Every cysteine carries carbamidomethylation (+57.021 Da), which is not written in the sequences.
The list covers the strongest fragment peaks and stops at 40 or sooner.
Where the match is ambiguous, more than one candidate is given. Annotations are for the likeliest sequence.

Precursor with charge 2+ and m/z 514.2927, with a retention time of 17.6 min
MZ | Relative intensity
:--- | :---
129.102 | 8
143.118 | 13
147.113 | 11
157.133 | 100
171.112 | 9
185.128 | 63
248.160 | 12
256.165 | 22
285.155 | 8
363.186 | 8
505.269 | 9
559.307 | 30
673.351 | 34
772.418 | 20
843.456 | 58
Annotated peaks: {"147.113": "y1+ +K", "248.160": "y2+ +T", "363.186": "y3+ +D", "559.307": "y5+ +PV", "673.351": "y6+ +N", "772.418": "y7+ +V", "843.456": "y8+ +A", "185.128": "b2+ +AI", "256.165": "b3+ +A", "129.102": "y1-H2O+", "157.133": "a2+", "143.118": "internal AV-CO", "171.112": "internal AV", "285.155": "internal AVN"}
Sequence: AIAVNPVDTK
Posterior probability: 99%
Mods: none; Chemical formula: C45H78N12O15; Calculated monoisotopic mass: 1026.5710 Da; Intensity explained: 98%; Cleavages seen: 7 of 9; Measured neutral mass: 1026.571 Da

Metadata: Metaproteomic analysis of biological traces recovered from historical garments to identify proteins from humans, microbes and other organisms. Thirteen textile samples were analysed. Sample details: material: biological traces on historical clothing; extract: SDS-PAGE single band, trypsin digest. The sample was digested using trypsin. The spectra were recorded on Orbitrap Astral.